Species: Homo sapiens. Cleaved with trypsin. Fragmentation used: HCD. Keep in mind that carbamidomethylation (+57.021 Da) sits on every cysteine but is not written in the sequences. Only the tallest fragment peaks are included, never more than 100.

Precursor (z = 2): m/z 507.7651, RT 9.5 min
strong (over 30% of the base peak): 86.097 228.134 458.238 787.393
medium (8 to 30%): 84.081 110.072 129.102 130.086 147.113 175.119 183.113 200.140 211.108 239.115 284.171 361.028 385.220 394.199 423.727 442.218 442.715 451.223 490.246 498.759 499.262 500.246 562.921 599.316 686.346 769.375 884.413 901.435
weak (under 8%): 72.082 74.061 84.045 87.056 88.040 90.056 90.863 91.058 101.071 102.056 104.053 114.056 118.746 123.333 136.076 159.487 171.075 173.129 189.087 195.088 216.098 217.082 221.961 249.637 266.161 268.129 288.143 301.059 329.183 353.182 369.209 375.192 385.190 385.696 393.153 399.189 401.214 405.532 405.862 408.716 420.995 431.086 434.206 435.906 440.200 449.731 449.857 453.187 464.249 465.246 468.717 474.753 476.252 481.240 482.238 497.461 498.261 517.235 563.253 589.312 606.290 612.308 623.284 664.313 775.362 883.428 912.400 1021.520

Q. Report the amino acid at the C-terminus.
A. The residue is lysine (K).

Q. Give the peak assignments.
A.
y1 +K	147.113
y2 +H	284.171
y3 +T	385.220
y4 +D	500.246
y5 +V	599.316
y6 +S	686.346
y7 +T	787.393
y7(2+)	394.199
y8 +N	901.435
y8(2+)	451.223
b2 +LN	228.134
b3 +T	329.183
y1-18	129.102
y1-17	130.086
y2-18	266.161
y4-18	482.238
y7-18	769.375
y8-18	883.428
y8-17	884.413
y8-18(2+)	442.218
y8-17(2+)	442.715
b2-17	211.108
b4-17	399.189
b5-17	498.261
a2	200.140
p-18(2+)	498.759
TS-18 internal	171.075
TS internal	189.087
NT internal	216.098
DT internal	217.082
TH internal	239.115
V immonium	72.082
T immonium	74.061
K-17 immonium	84.081
L/I immonium	86.097
N immonium	87.056
D immonium	88.040
H immonium	110.072

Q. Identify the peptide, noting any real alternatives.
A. LNTSVDTHK (confidence 0.99)

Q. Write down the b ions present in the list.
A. b2 and b3.

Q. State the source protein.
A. Probable JmjC domain-containing histone demethylation protein 2C (JMJD1C, Q15652), residues 627 to 635.